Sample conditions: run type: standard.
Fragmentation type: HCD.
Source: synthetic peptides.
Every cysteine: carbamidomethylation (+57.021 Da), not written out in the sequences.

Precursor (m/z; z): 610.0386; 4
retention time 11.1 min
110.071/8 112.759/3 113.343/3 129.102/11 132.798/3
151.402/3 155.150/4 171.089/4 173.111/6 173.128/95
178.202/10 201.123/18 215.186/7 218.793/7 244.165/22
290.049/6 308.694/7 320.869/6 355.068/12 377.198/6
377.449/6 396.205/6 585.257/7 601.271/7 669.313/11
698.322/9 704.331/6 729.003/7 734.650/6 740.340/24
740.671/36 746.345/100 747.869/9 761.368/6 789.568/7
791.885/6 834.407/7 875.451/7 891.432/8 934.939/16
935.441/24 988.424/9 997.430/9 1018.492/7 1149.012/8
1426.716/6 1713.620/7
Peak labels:
244.165  y2
761.368  y6
1018.492  y8
834.407  y15(2+)
891.432  y16(2+)
934.939  y17(2+)
669.313  y18(3+)
698.322  y19(3+)
746.345  y21(3+)
201.123  b2
129.102  y1-H2O
173.128  a2
110.071  Imm-H
935.441  y17(2+) isotope
Candidate: SLGSSHSNSSSSSLTEKDQHHPK (probable)
Elemental formula: C98H157N33O40
Calculated monoisotopic mass: 2436.1266 Da
Backbone bonds with an ion: 9 of 22